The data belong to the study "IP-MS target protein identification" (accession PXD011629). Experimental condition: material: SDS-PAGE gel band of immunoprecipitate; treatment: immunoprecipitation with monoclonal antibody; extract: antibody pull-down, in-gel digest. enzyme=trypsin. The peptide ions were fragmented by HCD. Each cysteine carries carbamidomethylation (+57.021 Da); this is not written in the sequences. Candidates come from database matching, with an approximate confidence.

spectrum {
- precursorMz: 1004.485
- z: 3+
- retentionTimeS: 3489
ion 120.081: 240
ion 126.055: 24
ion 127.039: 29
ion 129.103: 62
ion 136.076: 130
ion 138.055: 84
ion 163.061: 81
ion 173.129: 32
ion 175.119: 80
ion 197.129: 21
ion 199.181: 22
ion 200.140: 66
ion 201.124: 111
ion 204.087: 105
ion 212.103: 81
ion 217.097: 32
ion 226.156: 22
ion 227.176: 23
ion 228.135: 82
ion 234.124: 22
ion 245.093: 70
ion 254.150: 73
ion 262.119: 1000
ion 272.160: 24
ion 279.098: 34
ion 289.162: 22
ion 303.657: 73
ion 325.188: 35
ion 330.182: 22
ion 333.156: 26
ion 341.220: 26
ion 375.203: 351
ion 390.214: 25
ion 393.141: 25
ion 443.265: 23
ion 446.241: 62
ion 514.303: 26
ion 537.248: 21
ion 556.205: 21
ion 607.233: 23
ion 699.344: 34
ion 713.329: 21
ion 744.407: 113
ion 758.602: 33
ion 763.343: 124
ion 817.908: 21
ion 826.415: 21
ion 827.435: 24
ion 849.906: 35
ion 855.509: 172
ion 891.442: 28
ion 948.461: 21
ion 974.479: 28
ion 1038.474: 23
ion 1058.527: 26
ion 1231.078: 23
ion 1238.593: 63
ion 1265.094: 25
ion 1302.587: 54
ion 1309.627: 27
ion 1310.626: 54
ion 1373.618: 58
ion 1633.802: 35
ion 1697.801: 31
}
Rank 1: FNIIASLYDYNPNLATYM[Oxidation]KPEM[Oxidation]WGK
Chance of being right: 90%
PTMs: oxidation on M18 and oxidation on M22
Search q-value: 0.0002
Peak annotations:
| m/z | ion |
|---|---|
| 120.081 | Imm-F |
| 129.103 | y1-H2O |
| 136.076 | Imm-Y |
| 173.129 | int SL-CO |
| 199.181 | int II-CO |
| 200.140 | int NI-CO |
| 201.124 | int SL |
| 212.103 | int NP |
| 226.156 | int KP |
| 227.176 | int II |
| 228.135 | int NI |
| 234.124 | a2 |
| 245.093 | b2-NH3 |
| 254.150 | int IAS-H2O |
| 262.119 | b2 |
| 272.160 | int IAS |
| 279.098 | int YD |
| 325.188 | int PNL |
| 341.220 | int NII |
| 375.203 | b3 |
| 390.214 | y3 |
| 393.141 | int DYN |
| 537.248 | y4 |
| 556.205 | int YDYN |
| 699.344 | y6-CH4SO |
| 763.343 | y6 |
| 827.435 | y7-CH4SO |
| 891.442 | y7 |
| 974.479 | y8-CH4SO |
| 1038.474 | y8 |
| 1238.593 | y10-CH4SO |
| 1302.587 | y10 |
| 1309.627 | y11-CH4SO |
| 1373.618 | y11 |
| 1633.802 | y14-CH4SO |
| 1697.801 | y14 |